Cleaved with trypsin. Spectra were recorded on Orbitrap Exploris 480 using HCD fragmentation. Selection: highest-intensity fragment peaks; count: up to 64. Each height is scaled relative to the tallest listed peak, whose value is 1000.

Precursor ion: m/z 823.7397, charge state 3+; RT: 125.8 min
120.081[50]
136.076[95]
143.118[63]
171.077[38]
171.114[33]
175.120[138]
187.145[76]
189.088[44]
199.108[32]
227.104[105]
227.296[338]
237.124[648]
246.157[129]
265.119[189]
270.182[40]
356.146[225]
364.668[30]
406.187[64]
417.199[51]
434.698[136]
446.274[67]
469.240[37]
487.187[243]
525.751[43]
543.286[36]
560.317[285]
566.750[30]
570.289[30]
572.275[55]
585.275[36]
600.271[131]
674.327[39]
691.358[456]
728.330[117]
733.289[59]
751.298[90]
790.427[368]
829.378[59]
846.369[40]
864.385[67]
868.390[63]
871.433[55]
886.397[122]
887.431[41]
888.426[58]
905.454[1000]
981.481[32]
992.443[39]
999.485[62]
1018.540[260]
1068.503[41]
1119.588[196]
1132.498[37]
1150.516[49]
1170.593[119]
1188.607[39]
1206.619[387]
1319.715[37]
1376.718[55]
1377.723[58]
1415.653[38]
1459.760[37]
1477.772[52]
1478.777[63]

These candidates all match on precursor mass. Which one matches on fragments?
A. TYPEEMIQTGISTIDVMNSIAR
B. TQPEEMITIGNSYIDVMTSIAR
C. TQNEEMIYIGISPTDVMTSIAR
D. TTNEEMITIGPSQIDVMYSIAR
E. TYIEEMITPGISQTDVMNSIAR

Option: A; peptide: TYPEEMIQTGISTIDVMNSIAR.

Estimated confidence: 99%
Ion assignments:
  905.45 y8
  237.12 a2
  691.36 y6
  1206.62 y11
  790.43 y7
  560.32 y5
  1018.54 y9
  487.19 int. PEEM
  356.15 int. PEE
  1119.59 y10
  265.12 b2
  175.12 y1
  600.27 int. PEEMI
  246.16 y2
  728.33 int. PEEMIQ
  227.10 int. PE
  136.08 immonium Y
  751.30 b6
  446.27 y4
  864.39 b7
  1478.78 y14 isotope
  143.12 int. GI-28
  733.29 b6-18
  888.43 y8-17
  1377.72 y13 isotope
  1376.72 y13
  1477.77 y14
  417.20 int. STID
  1150.52 b10
  189.09 int. ST
  846.37 b7-18
  1188.61 y11-18
  674.33 y6-17
  992.44 b8
  171.08 int. ST-18
  1459.76 y14-18
  1132.50 b10-18
  1319.72 y12
  543.29 y5-17
  171.11 int. GI
  199.11 int. PE-28